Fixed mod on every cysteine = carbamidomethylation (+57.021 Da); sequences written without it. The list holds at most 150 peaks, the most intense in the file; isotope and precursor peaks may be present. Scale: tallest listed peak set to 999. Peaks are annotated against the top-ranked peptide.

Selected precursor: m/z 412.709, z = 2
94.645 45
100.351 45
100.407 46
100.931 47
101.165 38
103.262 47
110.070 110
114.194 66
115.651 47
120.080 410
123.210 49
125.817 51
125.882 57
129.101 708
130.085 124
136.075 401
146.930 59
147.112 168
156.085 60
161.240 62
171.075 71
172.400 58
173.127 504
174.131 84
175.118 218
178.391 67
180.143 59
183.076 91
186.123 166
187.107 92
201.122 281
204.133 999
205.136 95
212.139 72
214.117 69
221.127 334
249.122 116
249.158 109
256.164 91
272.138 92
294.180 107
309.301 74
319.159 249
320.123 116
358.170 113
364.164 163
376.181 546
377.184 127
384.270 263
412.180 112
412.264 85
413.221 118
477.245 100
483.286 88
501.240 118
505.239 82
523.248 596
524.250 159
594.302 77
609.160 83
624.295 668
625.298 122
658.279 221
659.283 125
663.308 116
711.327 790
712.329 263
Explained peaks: 147.112 is y1, 204.133 is y2, 319.159 is y3, 376.181 is y4, 523.248 is y5, 624.295 is y6, 711.327 is y7, 201.122 is b2, 129.101 is y1-H2O, 130.085 is y1-NH3, 186.123 is y2-H2O, 187.107 is y2-NH3, 358.170 is y4-H2O, 173.127 is a2, 221.127 is int(TF-CO), 249.122 is int(TF), 320.123 is int(FGN[+0.9840]), 120.080 is imm. F, 174.131 is a2 13C, 205.136 is y2 13C, 377.184 is y4 13C, 524.250 is y5 13C, 625.298 is y6 13C, 712.329 is y7 13C
Best candidate: ISTFGN[+0.9840]GK
Estimated confidence: 99%
Lower-ranked matches: none in contention
PTMs: deamidation on N6
Calculated monoisotopic mass: 823.4076 Da
Taxon: Flavobacterium johnsoniae
Precursor neutral mass: 823.403 Da

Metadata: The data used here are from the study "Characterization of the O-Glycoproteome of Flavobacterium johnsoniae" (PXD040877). Sample: Flavobacterium johnsoniae UW101. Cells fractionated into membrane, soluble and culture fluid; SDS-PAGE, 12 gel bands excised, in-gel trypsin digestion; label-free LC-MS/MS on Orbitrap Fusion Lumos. Recorded for this sample: strain: UW101; material: soluble fraction; extract: SDS-PAGE gel bands, trypsin digest. The protease here was trypsin. Spectra from Orbitrap Fusion Lumos.